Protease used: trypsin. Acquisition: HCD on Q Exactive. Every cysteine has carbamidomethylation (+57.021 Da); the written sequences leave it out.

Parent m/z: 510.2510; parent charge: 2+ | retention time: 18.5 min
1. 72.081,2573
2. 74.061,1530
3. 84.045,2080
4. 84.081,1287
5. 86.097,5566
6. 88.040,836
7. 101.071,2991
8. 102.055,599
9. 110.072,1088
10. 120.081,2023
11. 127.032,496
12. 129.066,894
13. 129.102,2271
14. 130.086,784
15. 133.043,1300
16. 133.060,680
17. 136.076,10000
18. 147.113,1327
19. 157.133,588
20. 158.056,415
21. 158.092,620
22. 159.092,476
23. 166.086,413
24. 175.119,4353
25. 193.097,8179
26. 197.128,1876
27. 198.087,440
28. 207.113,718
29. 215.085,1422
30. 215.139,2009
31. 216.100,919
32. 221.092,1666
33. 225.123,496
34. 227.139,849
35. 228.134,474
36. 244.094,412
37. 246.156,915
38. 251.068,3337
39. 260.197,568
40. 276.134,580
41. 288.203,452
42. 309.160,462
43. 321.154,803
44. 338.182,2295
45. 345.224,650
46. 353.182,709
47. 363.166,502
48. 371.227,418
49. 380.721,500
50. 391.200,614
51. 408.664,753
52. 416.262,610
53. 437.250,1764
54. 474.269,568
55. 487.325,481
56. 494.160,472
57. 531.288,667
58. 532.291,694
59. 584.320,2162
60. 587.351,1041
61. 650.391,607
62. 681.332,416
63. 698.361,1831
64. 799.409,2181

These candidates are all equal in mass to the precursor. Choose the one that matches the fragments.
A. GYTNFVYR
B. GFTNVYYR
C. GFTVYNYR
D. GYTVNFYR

The answer is A, GYTNFVYR. b and y ions matched in the spectrum: 7 for A, 2 for B, 2 for C and 5 for D.

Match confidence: very strong
Interpreted peaks:
175.119 y1
338.182 y2
437.250 y3
584.320 y4
698.361 y5
799.409 y6
221.092 b2
158.092 y1-NH3
321.154 y2-NH3
681.332 y5-NH3
391.200 y6-H2O(2+)
193.097 a2
198.087 internal-TN-H2O
216.100 internal-TN
363.166 internal-TNF
72.081 immonium V
74.061 immonium T
120.081 immonium F
136.076 immonium Y